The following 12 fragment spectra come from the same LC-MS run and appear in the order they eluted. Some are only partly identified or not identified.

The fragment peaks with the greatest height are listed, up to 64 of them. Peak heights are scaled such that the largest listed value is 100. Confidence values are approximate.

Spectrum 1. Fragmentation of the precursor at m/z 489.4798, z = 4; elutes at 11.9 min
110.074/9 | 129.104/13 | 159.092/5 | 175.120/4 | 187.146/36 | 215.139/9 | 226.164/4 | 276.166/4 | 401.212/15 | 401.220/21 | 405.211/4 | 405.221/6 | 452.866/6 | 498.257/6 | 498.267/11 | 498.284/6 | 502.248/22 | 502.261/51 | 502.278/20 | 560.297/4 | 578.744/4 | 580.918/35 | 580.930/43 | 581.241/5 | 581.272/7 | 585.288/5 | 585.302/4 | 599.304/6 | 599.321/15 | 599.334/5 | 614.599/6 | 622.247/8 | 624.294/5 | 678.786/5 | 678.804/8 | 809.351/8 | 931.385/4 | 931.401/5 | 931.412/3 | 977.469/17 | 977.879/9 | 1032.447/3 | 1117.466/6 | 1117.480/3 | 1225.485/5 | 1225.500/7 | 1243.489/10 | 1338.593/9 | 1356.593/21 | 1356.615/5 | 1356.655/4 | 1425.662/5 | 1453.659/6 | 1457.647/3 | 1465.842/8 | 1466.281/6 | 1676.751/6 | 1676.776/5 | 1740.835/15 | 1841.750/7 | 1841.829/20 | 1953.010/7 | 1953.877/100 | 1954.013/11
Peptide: IPSGFPIEDHETSPLDNS [60%]
Peak annotations:
110.07: Imm-H
502.26: b5
599.32: b6
622.25: y11 2+
678.80: y12 2+
1225.50: y11-H2O
1243.49: y11
1338.59: y12-H2O
1356.59: y12
1453.66: y13
1841.83: y17

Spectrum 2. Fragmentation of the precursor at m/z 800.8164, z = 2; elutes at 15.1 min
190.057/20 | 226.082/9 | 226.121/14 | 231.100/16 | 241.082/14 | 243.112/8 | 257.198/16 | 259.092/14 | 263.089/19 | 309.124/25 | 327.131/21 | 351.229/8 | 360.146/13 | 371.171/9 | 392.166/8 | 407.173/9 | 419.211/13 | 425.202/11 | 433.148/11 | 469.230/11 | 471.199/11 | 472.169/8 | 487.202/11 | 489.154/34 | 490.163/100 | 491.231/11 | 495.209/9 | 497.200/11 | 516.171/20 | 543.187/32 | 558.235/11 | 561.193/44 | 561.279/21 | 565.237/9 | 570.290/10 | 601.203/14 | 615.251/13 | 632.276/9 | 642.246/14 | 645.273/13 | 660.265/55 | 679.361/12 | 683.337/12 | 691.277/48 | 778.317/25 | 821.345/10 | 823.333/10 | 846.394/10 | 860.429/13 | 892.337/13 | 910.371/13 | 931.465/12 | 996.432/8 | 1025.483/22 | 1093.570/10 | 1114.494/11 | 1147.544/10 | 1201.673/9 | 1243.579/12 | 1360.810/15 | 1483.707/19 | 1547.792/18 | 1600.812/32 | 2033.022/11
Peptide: [+42.0106]-M[+15.9949]ENGAVYSPTTEED [99%]
Share of listed intensity explained: 40% | Bond coverage: 8 of 13 | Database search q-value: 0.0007 | Source protein: CKLF-like MARVEL transmembrane domain-containing protein 6 (CMTM6, Q9NX76)
Peak annotations:
190.06: b1
243.11: int. NGA
263.09: y2
433.15: b3
490.16: b4
497.20: b5-CH4SO
543.19: b5-H2O
561.19: b5
632.28: a6
642.25: b6-H2O
660.27: b6
691.28: y6
778.32: y7
823.33: b7
892.34: b8-H2O
910.37: b8

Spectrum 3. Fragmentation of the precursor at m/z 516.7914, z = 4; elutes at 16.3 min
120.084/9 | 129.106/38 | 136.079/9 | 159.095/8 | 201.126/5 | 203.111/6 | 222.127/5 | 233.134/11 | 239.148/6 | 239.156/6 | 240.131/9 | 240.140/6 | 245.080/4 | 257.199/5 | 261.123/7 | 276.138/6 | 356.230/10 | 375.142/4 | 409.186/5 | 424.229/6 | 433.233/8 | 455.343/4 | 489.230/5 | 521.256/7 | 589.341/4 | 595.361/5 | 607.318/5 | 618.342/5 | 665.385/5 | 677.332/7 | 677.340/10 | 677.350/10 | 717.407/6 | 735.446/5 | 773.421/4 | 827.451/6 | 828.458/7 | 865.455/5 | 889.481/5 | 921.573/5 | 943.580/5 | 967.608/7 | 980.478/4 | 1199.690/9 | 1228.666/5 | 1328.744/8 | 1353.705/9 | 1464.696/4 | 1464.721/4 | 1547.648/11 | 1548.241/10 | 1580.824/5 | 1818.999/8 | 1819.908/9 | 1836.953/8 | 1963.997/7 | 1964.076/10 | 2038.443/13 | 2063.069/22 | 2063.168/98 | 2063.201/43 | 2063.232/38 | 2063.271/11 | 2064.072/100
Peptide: VKQKVQPYLDEFQKKW [90%]
Share of listed intensity explained: 13% | Bond coverage: 8 of 15 | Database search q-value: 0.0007 | Source protein: Apolipoprotein A-I (APOA1, P15497)
Peak annotations:
356.23: b3
424.23: y6-H2O 2+
433.23: y6 2+
589.34: y4
677.35: y10 2+
865.46: y6
980.48: y7
1199.69: b10
1328.74: b11
1353.71: y10
1464.72: y11-NH3
1580.82: y12
1819.91: y14-NH3
1836.95: y14

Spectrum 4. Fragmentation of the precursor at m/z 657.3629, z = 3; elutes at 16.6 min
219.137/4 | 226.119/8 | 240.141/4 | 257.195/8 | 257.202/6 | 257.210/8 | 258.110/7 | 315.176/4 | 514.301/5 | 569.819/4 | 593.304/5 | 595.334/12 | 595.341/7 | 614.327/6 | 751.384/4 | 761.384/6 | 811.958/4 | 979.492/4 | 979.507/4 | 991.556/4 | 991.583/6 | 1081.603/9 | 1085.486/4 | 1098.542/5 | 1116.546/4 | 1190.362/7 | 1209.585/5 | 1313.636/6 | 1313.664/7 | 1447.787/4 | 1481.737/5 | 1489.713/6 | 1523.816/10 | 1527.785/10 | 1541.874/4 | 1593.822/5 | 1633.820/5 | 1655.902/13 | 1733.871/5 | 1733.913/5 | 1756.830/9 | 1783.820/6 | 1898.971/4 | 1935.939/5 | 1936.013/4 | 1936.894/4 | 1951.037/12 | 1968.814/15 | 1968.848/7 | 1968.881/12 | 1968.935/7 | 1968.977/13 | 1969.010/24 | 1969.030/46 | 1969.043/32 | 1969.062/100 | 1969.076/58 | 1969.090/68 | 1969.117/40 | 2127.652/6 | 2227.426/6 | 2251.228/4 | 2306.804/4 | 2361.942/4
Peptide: ADKKAVIQHFQEKVESL [90%]
Share of listed intensity explained: 9% | Bond coverage: 8 of 16 | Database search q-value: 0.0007 | Source protein: Amyloid-beta precursor protein (APP, P05067)
Peak annotations:
219.14: y2
514.30: b5
569.82: b10 2+
595.34: y15 3+
811.96: b14 2+
979.51: y8
991.56: b9
1098.54: y9-H2O
1523.82: b13
1655.90: y14
1733.91: b15-H2O

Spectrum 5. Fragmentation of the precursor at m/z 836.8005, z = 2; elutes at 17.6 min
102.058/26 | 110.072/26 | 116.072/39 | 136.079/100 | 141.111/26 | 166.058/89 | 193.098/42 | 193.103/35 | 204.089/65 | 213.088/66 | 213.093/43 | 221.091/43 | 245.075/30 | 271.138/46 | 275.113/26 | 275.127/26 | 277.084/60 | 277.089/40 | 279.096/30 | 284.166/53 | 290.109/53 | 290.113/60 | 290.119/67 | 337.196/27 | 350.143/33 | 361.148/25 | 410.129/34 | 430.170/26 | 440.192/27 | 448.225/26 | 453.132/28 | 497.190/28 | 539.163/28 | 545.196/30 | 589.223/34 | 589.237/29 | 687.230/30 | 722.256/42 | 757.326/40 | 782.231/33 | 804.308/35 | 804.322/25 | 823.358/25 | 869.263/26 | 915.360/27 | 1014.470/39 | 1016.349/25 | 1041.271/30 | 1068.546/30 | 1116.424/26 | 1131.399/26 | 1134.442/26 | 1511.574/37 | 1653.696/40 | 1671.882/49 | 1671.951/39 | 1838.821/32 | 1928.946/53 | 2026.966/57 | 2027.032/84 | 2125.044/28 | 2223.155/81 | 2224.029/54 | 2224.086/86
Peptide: GYSAYDFSDQEDEM[+15.9949] [90%]
Share of listed intensity explained: 16% | Bond coverage: 6 of 13 | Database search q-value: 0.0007 | Source protein: Cathepsin O (CTSO, P43234)
Peak annotations:
193.10: a2
221.09: b2
277.08: y2-H2O
290.11: b3-H2O
361.15: b4-H2O
410.13: y3
539.16: y4
804.32: b7
1016.35: y8
1116.42: b10-H2O
1131.40: y9
1134.44: b10

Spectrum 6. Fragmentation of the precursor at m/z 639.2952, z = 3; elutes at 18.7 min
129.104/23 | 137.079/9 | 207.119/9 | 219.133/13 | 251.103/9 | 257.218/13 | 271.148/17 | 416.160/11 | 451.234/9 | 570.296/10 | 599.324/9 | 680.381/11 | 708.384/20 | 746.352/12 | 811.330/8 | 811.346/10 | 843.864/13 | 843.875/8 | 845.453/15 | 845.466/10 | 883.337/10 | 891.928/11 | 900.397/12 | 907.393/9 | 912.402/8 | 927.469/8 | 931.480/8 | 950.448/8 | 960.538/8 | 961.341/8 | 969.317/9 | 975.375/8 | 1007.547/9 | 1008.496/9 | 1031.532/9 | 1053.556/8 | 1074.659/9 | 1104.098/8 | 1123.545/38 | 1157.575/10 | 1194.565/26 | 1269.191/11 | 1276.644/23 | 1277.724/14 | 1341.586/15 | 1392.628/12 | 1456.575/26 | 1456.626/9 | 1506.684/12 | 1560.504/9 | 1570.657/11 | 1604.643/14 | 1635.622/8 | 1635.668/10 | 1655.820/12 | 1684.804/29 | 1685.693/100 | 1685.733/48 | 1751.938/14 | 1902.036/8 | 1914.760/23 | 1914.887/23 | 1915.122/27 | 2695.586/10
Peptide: [-17.0265]-QLRQQAHYDAM[+15.9949]DNDIV [99%]
Share of listed intensity explained: 28% | Bond coverage: 9 of 15 | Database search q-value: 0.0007 | Source protein: Golgi integral membrane protein 4 (GOLIM4, O00461)
Peak annotations:
680.38: a6
708.38: b6
845.45: b7
1008.50: b8
1123.55: b9
1194.57: b10
1341.59: b11
1392.63: b12-CH4SO
1456.63: b12
1570.66: b13
1685.69: b14

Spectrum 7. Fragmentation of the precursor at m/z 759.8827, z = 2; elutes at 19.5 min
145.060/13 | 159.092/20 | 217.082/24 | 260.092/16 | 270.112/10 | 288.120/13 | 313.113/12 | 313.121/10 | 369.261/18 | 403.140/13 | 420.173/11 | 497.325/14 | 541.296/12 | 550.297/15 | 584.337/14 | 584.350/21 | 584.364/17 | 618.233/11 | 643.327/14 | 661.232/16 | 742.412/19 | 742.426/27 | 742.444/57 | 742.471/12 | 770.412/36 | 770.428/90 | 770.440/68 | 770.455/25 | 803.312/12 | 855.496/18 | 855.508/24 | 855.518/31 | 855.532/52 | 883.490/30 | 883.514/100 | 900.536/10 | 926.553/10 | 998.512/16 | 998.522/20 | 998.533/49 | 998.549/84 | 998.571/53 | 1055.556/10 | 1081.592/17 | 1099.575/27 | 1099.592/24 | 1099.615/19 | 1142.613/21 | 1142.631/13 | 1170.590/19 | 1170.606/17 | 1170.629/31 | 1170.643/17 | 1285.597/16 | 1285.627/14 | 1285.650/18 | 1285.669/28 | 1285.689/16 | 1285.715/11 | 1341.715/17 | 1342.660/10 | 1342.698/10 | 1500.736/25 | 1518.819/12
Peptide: VLRGASWIDTADGSA [99%]
Share of listed intensity explained: 37% | Bond coverage: 10 of 14 | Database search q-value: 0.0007 | Source protein: Inactive C-alpha-formylglycine-generating enzyme 2 (SUMF2, Q8NBJ7)
Peak annotations:
159.09: Imm-W
288.12: int. DTA
369.26: b3
420.17: y5
497.33: b5
541.30: b10-H2O 2+
550.30: b10 2+
584.35: b6
618.23: y7-H2O
643.33: b12 2+
770.43: b7
855.52: a8
883.51: b8
998.55: b9
1081.59: b10-H2O
1099.59: b10
1142.63: a11
1170.63: b11
1285.65: b12
1342.66: b13

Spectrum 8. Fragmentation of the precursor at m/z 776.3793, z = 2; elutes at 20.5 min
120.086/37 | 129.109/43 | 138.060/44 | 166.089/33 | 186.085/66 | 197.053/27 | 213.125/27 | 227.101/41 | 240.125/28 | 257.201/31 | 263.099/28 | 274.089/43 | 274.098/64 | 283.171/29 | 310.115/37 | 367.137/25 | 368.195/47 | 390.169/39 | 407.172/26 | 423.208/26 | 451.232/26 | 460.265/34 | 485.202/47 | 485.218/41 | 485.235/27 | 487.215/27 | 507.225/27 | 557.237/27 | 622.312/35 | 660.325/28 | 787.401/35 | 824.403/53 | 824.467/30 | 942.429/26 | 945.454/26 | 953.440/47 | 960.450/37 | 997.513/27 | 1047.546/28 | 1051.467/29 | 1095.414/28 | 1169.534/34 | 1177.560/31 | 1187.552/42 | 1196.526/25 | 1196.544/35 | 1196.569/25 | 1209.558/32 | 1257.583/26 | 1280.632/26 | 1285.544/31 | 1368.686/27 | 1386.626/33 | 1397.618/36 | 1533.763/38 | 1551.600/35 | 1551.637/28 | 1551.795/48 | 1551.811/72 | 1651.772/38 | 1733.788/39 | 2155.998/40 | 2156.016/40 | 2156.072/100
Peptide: GQGLGWETTKEQAF [90%]
Share of listed intensity explained: 14% | Bond coverage: 6 of 13 | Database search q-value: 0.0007 | Source protein: Lymphotoxin-beta (LTB, Q06643)
Peak annotations:
186.09: b2
622.31: y5
824.40: y7
953.44: y8
1169.53: b11-H2O
1187.55: b11
1196.54: y10

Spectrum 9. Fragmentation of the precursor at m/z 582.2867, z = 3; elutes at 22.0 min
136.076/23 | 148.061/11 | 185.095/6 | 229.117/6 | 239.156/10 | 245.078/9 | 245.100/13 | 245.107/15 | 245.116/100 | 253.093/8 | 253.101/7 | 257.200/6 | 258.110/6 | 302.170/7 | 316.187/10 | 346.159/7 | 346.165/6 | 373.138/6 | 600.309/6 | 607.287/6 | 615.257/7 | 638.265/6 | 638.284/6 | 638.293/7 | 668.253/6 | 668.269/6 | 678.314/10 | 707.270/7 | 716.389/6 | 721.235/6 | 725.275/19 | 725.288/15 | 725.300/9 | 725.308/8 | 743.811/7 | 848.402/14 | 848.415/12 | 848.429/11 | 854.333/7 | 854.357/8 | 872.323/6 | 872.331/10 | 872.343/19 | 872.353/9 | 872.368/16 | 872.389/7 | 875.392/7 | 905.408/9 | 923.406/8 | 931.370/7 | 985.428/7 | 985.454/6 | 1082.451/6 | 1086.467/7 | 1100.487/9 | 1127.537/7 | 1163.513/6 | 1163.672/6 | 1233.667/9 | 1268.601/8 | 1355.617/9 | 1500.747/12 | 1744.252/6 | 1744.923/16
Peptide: SNNKYAASSYLSLTPE [90%]
Share of listed intensity explained: 32% | Bond coverage: 7 of 15 | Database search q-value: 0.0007
Peak annotations:
136.08: Imm-Y
148.06: y1
245.12: y2
302.17: int. SLT
346.16: y3
607.29: b5
678.31: b6
905.41: b9-H2O
923.41: b9
1086.47: b10
1268.60: b12-H2O
1500.75: b14

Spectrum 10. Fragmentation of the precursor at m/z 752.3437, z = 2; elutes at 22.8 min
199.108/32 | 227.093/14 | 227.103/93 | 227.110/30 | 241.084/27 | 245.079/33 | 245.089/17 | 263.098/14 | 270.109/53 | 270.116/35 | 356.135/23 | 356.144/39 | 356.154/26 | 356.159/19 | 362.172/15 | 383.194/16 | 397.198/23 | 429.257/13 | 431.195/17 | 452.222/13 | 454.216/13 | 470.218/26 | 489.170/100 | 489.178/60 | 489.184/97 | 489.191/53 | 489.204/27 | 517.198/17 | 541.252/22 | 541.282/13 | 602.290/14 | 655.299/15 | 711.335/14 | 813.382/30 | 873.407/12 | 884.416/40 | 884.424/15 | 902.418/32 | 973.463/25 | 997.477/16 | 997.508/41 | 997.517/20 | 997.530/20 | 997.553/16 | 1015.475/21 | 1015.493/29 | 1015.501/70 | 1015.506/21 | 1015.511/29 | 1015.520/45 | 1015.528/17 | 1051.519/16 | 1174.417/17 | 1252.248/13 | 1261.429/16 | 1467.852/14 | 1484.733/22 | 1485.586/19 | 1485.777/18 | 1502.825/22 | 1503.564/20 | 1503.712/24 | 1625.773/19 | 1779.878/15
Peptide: APGDISPYTIPEED [60%]
Peak annotations:
245.08: y2-H2O
489.18: y4
541.25: b6
884.42: b9-H2O
902.42: b9
997.51: b10-H2O
1015.51: b10

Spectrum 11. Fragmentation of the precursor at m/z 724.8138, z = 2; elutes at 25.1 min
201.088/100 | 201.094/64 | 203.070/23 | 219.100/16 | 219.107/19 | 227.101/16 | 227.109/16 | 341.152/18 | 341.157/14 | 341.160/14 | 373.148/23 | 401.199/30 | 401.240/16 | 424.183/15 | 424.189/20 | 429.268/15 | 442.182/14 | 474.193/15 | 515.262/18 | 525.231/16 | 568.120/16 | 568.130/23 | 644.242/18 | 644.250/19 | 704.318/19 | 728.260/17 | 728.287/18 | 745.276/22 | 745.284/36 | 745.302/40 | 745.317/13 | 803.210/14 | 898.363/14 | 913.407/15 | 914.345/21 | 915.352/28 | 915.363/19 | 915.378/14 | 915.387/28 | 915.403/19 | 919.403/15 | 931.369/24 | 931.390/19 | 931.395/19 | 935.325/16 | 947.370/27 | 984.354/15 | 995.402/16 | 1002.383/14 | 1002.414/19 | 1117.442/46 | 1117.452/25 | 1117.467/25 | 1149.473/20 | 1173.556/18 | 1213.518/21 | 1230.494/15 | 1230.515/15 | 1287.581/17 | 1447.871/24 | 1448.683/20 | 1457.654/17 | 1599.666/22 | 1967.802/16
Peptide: SDPENTTWADIEA [99%]
Share of listed intensity explained: 29% | Bond coverage: 7 of 12 | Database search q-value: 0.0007 | Source protein: Next to BRCA1 gene 1 protein (NBR1, Q14596)
Peak annotations:
201.09: y2-H2O
203.07: b2
219.10: y2
373.15: int. WAD
644.25: b6
704.32: y6
728.26: b7-NH3
745.30: b7
914.35: b8-NH3
931.37: b8
1002.41: b9
1117.44: b10
1213.52: b11-NH3
1230.52: b11

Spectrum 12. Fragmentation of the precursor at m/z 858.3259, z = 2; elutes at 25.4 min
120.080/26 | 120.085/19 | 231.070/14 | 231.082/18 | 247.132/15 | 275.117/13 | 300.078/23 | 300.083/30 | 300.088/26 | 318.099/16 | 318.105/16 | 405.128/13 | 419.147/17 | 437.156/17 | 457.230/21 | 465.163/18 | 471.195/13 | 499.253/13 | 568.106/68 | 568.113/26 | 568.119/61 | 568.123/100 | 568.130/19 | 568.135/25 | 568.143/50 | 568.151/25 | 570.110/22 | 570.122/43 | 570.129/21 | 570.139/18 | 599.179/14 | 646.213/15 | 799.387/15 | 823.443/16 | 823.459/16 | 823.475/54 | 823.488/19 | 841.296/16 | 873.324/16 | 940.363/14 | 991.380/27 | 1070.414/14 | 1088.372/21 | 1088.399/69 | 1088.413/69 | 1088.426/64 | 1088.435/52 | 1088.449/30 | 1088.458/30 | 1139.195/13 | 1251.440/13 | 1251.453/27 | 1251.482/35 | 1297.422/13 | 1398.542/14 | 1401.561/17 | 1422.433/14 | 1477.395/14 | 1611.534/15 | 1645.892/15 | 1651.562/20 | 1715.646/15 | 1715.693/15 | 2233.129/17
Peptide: DDSFYPFEDEEEHG [90%]
Share of listed intensity explained: 16% | Bond coverage: 4 of 13 | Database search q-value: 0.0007 | Source protein: Ankyrin repeat domain-containing protein 33B (ANKRD33B, A6NCL7)
Peak annotations:
120.08: Imm-F
300.08: b3-H2O
318.10: b3
465.16: b4
991.38: y8
1070.41: y9-H2O
1088.41: y9
1251.48: y10
1398.54: y11
1715.65: precursor

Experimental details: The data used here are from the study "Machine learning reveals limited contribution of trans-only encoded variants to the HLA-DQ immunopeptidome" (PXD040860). The material is from Homo sapiens. Prep note: protease digestion skipped. Measured on TripleTOF 5600.